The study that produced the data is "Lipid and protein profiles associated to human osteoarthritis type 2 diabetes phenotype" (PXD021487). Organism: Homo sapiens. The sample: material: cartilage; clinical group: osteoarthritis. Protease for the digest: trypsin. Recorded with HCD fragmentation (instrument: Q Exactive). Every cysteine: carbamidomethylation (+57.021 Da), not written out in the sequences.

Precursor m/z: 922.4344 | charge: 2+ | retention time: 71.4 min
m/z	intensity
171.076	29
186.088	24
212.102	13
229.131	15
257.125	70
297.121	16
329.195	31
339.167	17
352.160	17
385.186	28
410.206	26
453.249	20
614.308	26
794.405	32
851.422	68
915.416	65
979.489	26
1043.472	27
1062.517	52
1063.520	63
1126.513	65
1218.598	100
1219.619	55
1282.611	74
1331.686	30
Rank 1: AGGAQLGVM[Oxidation]QGPM[Oxidation]GPMGPR
Reliability: probable
Precursor mass error: +0.2 ppm | Explained intensity: 50% | Bond coverage: 7 of 18 | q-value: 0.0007 | Protein match: Collagen alpha-1(II) chain (COL2A1, P02458) | Residues: 191-209 | Taxon: Homo sapiens | Measured neutral mass: 1842.854 Da | Residues whose order the peaks leave open: A1-G3, L6-M9, G11-M13, G14-M16, G17-R19
Explained peaks:
* 329.195 = y3
* 614.308 = y6
* 915.416 = y9
* 1043.472 = y10
* 186.088 = b3
* 257.125 = b4
* 385.186 = b5
* 851.422 = y9-64
* 1126.513 = y11-64
* 1282.611 = y13-64
* 229.131 = a4